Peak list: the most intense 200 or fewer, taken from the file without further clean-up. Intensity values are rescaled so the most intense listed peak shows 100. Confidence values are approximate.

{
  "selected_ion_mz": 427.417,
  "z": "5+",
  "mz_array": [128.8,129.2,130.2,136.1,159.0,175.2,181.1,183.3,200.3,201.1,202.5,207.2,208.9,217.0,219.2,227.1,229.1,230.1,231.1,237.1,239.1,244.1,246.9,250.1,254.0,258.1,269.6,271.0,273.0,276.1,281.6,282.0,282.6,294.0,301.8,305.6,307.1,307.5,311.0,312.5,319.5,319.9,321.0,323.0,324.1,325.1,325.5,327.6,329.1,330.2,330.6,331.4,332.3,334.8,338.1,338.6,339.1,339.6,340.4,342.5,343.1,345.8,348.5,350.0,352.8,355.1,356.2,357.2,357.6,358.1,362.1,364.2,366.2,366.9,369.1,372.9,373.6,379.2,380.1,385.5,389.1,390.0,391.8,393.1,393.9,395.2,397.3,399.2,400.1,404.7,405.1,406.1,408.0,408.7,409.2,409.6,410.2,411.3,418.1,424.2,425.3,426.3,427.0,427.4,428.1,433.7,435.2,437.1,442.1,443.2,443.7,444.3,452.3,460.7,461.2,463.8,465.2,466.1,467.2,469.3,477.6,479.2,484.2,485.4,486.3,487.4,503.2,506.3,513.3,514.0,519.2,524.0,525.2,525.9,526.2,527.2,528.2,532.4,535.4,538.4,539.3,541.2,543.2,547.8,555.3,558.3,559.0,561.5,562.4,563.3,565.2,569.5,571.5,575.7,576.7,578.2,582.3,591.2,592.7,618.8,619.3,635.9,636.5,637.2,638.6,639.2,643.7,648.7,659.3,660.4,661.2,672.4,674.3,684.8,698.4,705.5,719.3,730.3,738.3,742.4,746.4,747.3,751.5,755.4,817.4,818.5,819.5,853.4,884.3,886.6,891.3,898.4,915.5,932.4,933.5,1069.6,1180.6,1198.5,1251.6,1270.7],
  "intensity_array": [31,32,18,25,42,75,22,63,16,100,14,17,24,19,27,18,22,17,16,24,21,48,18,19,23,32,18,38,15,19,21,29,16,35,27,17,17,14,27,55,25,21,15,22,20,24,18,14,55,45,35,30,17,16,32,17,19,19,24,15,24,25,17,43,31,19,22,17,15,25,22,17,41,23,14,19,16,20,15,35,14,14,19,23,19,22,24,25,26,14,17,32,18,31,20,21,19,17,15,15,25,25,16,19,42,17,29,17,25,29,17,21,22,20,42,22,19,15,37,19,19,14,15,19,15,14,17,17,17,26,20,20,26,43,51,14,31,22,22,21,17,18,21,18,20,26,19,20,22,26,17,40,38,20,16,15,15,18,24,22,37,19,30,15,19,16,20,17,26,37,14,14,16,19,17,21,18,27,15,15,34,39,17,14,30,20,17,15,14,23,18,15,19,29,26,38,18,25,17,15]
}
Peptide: AGADIISVHAEHN[+0.9840]ASPHLHR
Reliability: 80%
Peak labels:
mz,ion
129.2,b2
175.2,y1
200.3,b3
425.3,y3
562.4,y4
569.5,y15^3
659.3,y5 or b13^2
746.4,y6
817.4,y7
818.5,y7 M+1
853.4,y15^2
932.4,y8
1069.6,y9

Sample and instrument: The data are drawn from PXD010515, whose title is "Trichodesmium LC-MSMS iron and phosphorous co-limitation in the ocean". The sample analysed here came from Trichodesmium erythraeum IMS101. Conditions of this sample: strain: IMS101. The peptides come from proteins digested with trypsin. Instrument used: Orbitrap Fusion. Expect fragment mass errors of up to 0.5 m/z.